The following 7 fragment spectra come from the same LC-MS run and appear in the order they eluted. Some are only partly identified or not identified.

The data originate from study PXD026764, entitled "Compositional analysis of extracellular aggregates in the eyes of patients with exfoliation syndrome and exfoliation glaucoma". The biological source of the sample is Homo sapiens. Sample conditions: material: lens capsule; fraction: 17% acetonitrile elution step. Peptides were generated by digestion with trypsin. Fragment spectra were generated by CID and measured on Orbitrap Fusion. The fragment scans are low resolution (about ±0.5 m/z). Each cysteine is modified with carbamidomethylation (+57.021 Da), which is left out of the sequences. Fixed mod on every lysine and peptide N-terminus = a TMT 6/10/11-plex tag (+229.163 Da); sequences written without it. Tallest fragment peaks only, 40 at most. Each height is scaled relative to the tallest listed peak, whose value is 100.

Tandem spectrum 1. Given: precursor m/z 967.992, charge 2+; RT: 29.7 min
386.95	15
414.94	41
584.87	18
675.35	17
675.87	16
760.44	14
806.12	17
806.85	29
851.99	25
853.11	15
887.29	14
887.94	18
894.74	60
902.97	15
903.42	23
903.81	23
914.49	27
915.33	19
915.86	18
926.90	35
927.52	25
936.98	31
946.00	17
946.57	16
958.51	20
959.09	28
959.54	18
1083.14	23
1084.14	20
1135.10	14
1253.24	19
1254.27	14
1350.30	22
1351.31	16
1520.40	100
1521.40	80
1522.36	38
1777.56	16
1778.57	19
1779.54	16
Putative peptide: GQP[Oxidation]GPP[Oxidation]GP[Oxidation]P[Oxidation]GPP[Oxidation]GSTGLR 0.30; GQP[Oxidation]GPP[Oxidation]GPP[Oxidation]GP[Oxidation]P[Oxidation]GSTGLR 0.05
Measured neutral mass: 1933.969 Da
Identified fragments for the leading candidate:
386.95	15	a2
414.94	41	b2
584.87	18	b4
675.35	17	n/a
675.87	16	n/a
760.44	14	y16++
806.12	17	n/a
806.85	29	n/a
851.99	25	b7
853.11	15	b7 13C
887.29	14	n/a
887.94	18	n/a
894.74	60	n/a
902.97	15	n/a
903.42	23	n/a
903.81	23	n/a
914.49	27	n/a
915.33	19	n/a
915.86	18	n/a
926.90	35	n/a
927.52	25	n/a
936.98	31	n/a
946.00	17	n/a
946.57	16	n/a
958.51	20	precursor-H2O++
959.09	28	n/a
959.54	18	n/a
1083.14	23	y11
1084.14	20	y11 13C
1135.10	14	b10
1253.24	19	y13
1254.27	14	y13 13C
1350.30	22	y14
1351.31	16	y14 13C
1520.40	100	y16
1521.40	80	y16 13C
1522.36	38	n/a
1777.56	16	n/a
1778.57	19	n/a
1779.54	16	n/a

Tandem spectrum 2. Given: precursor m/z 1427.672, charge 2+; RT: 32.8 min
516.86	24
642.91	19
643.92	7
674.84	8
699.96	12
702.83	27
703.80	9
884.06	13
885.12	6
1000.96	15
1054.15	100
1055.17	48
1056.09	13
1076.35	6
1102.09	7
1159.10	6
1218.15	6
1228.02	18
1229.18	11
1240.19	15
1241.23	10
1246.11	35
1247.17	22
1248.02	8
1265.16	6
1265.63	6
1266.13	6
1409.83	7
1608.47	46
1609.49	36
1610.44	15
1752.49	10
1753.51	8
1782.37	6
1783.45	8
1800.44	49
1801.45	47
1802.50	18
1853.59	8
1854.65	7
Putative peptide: GDDGEP[Oxidation]GQTGSP[Oxidation]GPTGEP[Oxidation]GPSGPP[Oxidation]GK 0.30
Measured neutral mass: 2853.329 Da
Identified fragments:
516.86	24	b3
642.91	19	y4
643.92	7	y4 13C
674.84	8	a5
699.96	12	y5
702.83	27	b5
703.80	9	b5 13C
884.06	13	y7
885.12	6	y7 13C
1000.96	15	b8
1054.15	100	y9
1055.17	48	y9 13C
1056.09	13	n/a
1076.35	6	y21++
1102.09	7	b9
1159.10	6	b10
1218.15	6	a11
1228.02	18	n/a
1229.18	11	n/a
1240.19	15	y11
1241.23	10	y11 13C
1246.11	35	b11
1247.17	22	b11 13C
1248.02	8	n/a
1265.16	6	n/a
1265.63	6	n/a
1266.13	6	n/a
1409.83	7	n/a
1608.47	46	y15
1609.49	36	y15 13C
1610.44	15	n/a
1752.49	10	y17
1753.51	8	y17 13C
1782.37	6	b17-H2O
1783.45	8	b17-NH3
1800.44	49	b17
1801.45	47	b17 13C
1802.50	18	n/a
1853.59	8	y18
1854.65	7	y18 13C

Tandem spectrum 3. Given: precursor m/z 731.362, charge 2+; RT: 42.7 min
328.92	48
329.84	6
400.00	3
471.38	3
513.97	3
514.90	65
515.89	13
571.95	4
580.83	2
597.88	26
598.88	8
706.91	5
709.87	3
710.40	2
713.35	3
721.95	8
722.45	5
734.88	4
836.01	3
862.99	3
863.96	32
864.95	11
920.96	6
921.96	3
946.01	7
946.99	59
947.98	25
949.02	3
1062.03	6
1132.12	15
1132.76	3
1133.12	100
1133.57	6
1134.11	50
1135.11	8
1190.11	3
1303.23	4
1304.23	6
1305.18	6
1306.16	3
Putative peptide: GLDGYQ[Deamidated]GPDGPR 0.98
Mods: deamidation on Q6; Explained intensity: 75%; Bonds covered: 7 of 11; From protein: Collagen alpha-2(IV) chain (COL4A2, P08572); Location: 323-334; Protein's organism: Homo sapiens; Measured neutral mass: 1460.709 Da; Stretches of unproven order: G1-L2, Y5-Q6, P8-D9, P11-R12
Identified fragments:
328.92	48	y3
329.84	6	n/a
400.00	3	b2
471.38	3	n/a
513.97	3	n/a
514.90	65	b3
515.89	13	b3 13C
571.95	4	b4
580.83	2	y6-NH3
597.88	26	y6
598.88	8	y6 13C
706.91	5	a5
709.87	3	y7-NH3
710.40	2	n/a
713.35	3	n/a
721.95	8	precursor-H2O++
722.45	5	n/a
734.88	4	n/a
836.01	3	a6
862.99	3	n/a
863.96	32	b6
864.95	11	b6 13C
920.96	6	b7
921.96	3	b7 13C
946.01	7	n/a
946.99	59	y9
947.98	25	y9 13C
949.02	3	n/a
1062.03	6	y10
1132.12	15	n/a
1132.76	3	n/a
1133.12	100	b9
1133.57	6	n/a
1134.11	50	n/a
1135.11	8	n/a
1190.11	3	b10
1303.23	4	n/a
1304.23	6	n/a
1305.18	6	n/a
1306.16	3	n/a

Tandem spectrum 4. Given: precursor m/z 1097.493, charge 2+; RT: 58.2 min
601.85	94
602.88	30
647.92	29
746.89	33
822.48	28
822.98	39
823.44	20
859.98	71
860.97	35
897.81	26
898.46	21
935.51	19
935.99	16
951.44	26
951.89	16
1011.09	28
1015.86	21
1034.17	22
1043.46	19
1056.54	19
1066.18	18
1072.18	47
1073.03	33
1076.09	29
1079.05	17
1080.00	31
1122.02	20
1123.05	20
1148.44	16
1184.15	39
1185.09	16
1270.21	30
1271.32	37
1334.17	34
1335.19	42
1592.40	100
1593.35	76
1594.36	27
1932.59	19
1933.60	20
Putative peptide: CEEVIPDEEFDPQN[Deamidated]SR 0.15; CEEVIPDEEFDPQ[Deamidated]NSR 0.10
Measured neutral mass: 2192.971 Da
Identified fragments for the leading candidate:
601.85	94	y5
602.88	30	y5 13C
647.92	29	b3
746.89	33	b4
822.48	28	n/a
822.98	39	n/a
823.44	20	n/a
859.98	71	b5
860.97	35	b5 13C
897.81	26	n/a
898.46	21	n/a
935.51	19	n/a
935.99	16	n/a
951.44	26	n/a
951.89	16	n/a
1011.09	28	n/a
1015.86	21	n/a
1034.17	22	n/a
1043.46	19	n/a
1056.54	19	n/a
1066.18	18	n/a
1072.18	47	b7
1073.03	33	b7 13C
1076.09	29	n/a
1079.05	17	n/a
1080.00	31	n/a
1122.02	20	y9
1123.05	20	n/a
1148.44	16	n/a
1184.15	39	n/a
1185.09	16	n/a
1270.21	30	n/a
1271.32	37	n/a
1334.17	34	y11
1335.19	42	n/a
1592.40	100	b11
1593.35	76	b11 13C
1594.36	27	n/a
1932.59	19	b14
1933.60	20	b14 13C

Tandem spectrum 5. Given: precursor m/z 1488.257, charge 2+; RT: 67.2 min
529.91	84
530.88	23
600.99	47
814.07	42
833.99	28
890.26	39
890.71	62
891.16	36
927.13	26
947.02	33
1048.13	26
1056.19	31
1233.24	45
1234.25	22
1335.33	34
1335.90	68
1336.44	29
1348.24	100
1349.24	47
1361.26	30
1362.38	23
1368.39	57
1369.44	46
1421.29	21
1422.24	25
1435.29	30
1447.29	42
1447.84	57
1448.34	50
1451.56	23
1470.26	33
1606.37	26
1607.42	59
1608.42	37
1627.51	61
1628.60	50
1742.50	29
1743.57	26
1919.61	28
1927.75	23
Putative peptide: EEMSQLTGQN[Deamidated]SGDVNVEINVAPGK 0.75; EEMSQLTGQ[Deamidated]NSGDVNVEINVAPGK 0.15; EEMSQLTGQNSGDVN[Deamidated]VEINVAPGK 0.10
From protein: Keratin, type I cytoskeletal 9 (KRT9, P35527); Location: 294-317; Protein's organism: Homo sapiens; Measured neutral mass: 2974.499 Da
Identified fragments for the leading candidate:
529.91	84	y3
530.88	23	y3 13C
600.99	47	y4
814.07	42	y6
833.99	28	b5
890.26	39	n/a
890.71	62	n/a
891.16	36	n/a
927.13	26	y7
947.02	33	b6
1048.13	26	b7
1056.19	31	y8
1233.24	45	b9
1234.25	22	b9 13C
1335.33	34	n/a
1335.90	68	n/a
1336.44	29	n/a
1348.24	100	b10
1349.24	47	b10 13C
1361.26	30	n/a
1362.38	23	n/a
1368.39	57	y11
1369.44	46	y11 13C
1421.29	21	n/a
1422.24	25	n/a
1435.29	30	b11
1447.29	42	n/a
1447.84	57	n/a
1448.34	50	n/a
1451.56	23	n/a
1470.26	33	n/a
1606.37	26	n/a
1607.42	59	b13
1608.42	37	b13 13C
1627.51	61	y14
1628.60	50	y14 13C
1742.50	29	y15
1743.57	26	y15 13C
1919.61	28	b16
1927.75	23	y17

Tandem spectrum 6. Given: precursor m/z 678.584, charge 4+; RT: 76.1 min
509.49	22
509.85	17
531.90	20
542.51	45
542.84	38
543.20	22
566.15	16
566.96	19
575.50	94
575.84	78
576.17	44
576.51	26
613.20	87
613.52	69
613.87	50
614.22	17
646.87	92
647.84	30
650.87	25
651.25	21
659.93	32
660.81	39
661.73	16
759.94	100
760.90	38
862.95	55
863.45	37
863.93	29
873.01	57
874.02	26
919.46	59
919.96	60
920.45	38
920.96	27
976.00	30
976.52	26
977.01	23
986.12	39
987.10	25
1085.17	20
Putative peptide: SIHCEVCDHCVVLLLDDLER 0.80
Measured neutral mass: 2710.307 Da
Identified fragments:
509.49	22	n/a
509.85	17	b10+++
531.90	20	y4
542.51	45	n/a
542.84	38	n/a
543.20	22	y9++
566.15	16	n/a
566.96	19	b3
575.50	94	n/a
575.84	78	b12+++
576.17	44	n/a
576.51	26	n/a
613.20	87	n/a
613.52	69	b13+++
613.87	50	n/a
614.22	17	n/a
646.87	92	y5
647.84	30	y5 13C
650.87	25	n/a
651.25	21	b14+++
659.93	32	n/a
660.81	39	n/a
661.73	16	n/a
759.94	100	y6
760.90	38	y6 13C
862.95	55	b12++
863.45	37	n/a
863.93	29	n/a
873.01	57	y7
874.02	26	y7 13C
919.46	59	n/a
919.96	60	b13++
920.45	38	n/a
920.96	27	n/a
976.00	30	b14++
976.52	26	n/a
977.01	23	n/a
986.12	39	y8
987.10	25	y8 13C
1085.17	20	y9

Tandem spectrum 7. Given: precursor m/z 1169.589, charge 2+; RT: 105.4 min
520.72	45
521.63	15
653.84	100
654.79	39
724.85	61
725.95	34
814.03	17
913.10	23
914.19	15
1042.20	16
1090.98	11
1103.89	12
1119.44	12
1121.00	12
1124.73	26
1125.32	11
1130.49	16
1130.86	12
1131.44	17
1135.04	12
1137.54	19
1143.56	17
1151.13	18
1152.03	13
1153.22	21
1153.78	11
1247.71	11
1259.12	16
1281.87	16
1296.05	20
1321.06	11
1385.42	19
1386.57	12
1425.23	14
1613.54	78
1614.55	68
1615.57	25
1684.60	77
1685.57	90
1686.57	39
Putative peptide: unassigned
Measured neutral mass: 2337.163 Da